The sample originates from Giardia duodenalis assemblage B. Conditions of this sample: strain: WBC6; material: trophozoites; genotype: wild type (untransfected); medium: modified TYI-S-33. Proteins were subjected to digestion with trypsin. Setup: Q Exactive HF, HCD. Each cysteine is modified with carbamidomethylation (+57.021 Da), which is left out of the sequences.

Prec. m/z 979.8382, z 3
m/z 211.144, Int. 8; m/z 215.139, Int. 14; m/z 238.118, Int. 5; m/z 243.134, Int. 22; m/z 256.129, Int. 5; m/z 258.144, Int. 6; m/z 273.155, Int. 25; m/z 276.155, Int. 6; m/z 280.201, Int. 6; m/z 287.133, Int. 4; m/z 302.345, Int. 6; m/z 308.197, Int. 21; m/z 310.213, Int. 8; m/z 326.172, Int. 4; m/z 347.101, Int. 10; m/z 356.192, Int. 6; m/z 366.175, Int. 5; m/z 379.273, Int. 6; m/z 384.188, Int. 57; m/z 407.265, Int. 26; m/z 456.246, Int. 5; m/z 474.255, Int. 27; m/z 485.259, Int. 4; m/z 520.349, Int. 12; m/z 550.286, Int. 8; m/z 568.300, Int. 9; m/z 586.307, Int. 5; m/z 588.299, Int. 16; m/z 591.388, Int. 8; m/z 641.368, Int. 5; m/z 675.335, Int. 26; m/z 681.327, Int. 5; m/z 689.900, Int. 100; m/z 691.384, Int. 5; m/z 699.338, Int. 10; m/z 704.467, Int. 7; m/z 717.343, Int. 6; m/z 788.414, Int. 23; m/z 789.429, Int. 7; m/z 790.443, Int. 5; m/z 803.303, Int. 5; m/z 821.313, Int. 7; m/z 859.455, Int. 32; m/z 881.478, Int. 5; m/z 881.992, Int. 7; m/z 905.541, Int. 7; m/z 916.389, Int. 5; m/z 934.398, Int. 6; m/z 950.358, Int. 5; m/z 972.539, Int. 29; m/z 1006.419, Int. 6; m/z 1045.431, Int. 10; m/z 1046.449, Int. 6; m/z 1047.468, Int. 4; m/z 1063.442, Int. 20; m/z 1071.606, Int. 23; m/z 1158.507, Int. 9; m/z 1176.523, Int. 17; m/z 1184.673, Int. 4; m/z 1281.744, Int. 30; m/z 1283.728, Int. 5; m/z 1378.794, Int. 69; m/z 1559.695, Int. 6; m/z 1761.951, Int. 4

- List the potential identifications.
  EILETMCEGLPTGQPPIVLALSNPTEK
Chance of being right: 0.99

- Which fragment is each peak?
  211.144 is LP internal; 215.139 is a(2); 238.118 is PTG-18 internal; 243.134 is b(2); 256.129 is PTG internal; 258.144 is y(2)-18; 276.155 is y(2); 287.133 is TGQ internal; 308.197 is PPI internal; 310.213 is PIV internal; 347.101 is CEG internal; 384.188 is PTGQ internal; 407.265 is PPIV internal; 456.246 is y(4)-18; 474.255 is y(4); 485.259 is b(4); 520.349 is PPIVL internal; 568.300 is b(5)-18; 586.307 is b(5); 588.299 is y(5); 591.388 is PPIVLA internal; 641.368 is y(12)^2+; 675.335 is y(6); 689.900 is y(13)^2+; 699.338 is b(6)-18; 717.343 is b(6); 788.414 is y(7); 859.455 is y(8); 881.478 is y(17)^2+; 972.539 is y(9); 1006.419 is b(8); 1045.431 is b(9)-18; 1063.442 is b(9); 1071.606 is y(10); 1158.507 is b(10)-18; 1176.523 is b(10); 1184.673 is y(11); 1281.744 is y(12); 1378.794 is y(13); 1559.695 is b(14); 1761.951 is y(17)

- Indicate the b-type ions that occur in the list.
  b2, b4, b5, b6, b8, b9, b10 and b14.

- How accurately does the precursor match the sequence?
  Against the calculated m/z of 979.8364, the error is +1.8 ppm.